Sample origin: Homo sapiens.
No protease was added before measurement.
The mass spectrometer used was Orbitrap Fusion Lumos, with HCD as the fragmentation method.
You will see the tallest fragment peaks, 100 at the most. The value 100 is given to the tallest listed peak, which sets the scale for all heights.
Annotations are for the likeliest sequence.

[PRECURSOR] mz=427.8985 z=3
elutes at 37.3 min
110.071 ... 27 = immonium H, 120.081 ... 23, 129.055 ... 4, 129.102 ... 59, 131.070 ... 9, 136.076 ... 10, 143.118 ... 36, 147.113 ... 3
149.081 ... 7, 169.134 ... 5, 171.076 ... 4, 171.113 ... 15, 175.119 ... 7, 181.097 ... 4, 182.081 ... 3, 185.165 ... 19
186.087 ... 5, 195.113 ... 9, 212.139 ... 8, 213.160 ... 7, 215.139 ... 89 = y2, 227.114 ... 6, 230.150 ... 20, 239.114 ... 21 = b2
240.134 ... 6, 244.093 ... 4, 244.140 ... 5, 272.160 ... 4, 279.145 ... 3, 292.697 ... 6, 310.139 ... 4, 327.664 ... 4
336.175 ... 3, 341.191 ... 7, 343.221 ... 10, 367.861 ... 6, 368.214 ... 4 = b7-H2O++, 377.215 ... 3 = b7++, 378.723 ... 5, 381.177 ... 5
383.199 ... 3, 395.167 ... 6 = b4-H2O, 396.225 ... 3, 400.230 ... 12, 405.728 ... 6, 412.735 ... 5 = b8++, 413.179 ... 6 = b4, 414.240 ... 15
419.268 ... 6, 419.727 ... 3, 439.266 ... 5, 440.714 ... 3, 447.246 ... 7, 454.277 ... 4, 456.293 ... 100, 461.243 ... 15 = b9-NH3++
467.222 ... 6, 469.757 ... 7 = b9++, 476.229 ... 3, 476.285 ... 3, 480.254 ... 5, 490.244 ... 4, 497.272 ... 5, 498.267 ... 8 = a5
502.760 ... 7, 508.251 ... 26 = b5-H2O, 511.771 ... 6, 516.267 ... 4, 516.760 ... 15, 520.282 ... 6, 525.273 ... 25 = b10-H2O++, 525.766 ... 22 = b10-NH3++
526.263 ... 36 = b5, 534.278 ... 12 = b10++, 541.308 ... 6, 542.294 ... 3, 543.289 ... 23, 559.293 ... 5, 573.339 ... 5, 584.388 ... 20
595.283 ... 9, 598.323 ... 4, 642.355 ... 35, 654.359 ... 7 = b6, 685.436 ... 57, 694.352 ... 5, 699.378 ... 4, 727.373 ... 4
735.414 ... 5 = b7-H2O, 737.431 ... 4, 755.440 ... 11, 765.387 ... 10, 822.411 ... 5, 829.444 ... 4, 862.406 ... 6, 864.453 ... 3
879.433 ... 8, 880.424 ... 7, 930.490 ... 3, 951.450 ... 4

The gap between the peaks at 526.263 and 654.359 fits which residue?
For a gap of 128.096, the match is lysine (K), with residue mass 128.095.

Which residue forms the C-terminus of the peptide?
Valine, i.e. V.

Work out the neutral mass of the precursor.
Multiplying (m/z − 1.00728) by 3 gives a neutral mass of 1280.674 Da.

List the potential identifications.
HTSSLKVANEPV (0.99)

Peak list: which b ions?
b2, b4, b5, b6, b7, b8, b9 and b10.